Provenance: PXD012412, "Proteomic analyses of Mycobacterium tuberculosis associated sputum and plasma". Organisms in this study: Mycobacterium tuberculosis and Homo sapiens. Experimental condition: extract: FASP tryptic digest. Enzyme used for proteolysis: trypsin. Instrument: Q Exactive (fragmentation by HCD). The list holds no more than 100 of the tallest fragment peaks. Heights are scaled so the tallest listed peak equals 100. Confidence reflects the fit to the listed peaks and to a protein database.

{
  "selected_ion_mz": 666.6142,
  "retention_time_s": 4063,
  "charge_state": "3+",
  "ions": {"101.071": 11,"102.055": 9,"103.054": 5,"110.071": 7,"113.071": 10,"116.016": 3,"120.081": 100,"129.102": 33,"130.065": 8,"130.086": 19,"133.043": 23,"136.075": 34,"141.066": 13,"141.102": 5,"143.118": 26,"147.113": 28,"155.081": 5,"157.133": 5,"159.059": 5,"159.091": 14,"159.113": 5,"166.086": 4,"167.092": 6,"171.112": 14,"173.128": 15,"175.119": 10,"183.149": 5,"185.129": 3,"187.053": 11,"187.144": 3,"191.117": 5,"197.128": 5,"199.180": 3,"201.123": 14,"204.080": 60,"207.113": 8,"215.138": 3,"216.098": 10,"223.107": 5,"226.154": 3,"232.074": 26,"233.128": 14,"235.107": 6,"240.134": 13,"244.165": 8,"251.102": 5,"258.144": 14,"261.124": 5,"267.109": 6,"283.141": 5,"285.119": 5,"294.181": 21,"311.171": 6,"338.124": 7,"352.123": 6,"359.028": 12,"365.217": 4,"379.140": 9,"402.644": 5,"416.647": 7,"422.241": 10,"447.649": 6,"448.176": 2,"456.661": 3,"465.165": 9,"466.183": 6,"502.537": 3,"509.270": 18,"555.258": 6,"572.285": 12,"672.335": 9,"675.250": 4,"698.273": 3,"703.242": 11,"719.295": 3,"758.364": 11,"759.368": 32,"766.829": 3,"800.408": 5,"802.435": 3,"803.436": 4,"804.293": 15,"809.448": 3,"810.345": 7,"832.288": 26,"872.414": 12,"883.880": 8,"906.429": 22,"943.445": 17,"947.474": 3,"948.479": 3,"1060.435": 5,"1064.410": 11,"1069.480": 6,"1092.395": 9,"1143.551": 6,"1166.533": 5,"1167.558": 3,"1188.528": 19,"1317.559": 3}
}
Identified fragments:
147.11 → y1
294.18 → y2
365.22 → y3
422.24 → y4
509.27 → y5
672.34 → y6
759.37 → y7
906.43 → y8
1069.48 → y9
1166.53 → y10
1317.56 → y11
766.83 → y13++
810.35 → y14++
883.88 → y15++
232.07 → b2
379.14 → b3
466.18 → b4
832.29 → b7
1092.40 → b9
129.10 → y1-H2O
130.09 → y1-NH3
133.04 → a1
204.08 → a2
804.29 → a7
1064.41 → a9
207.11 → int. FS-CO
216.10 → int. SQ
223.11 → int. SY-CO
233.13 → int. PY-CO
235.11 → int. FS
251.10 → int. SY
261.12 → int. PY
101.07 → imm Q
120.08 → imm F
136.08 → imm Y
Putative peptide: C[+57.0215]AFSSQEPYFSYSGAFK + a sodium ion in place of a proton (+21.982 Da) (site open)
Probability correct: 90%
Protein: Lactotransferrin (LTF, P02788)
Residues: 200-216
Neutral mass: 1996.821 Da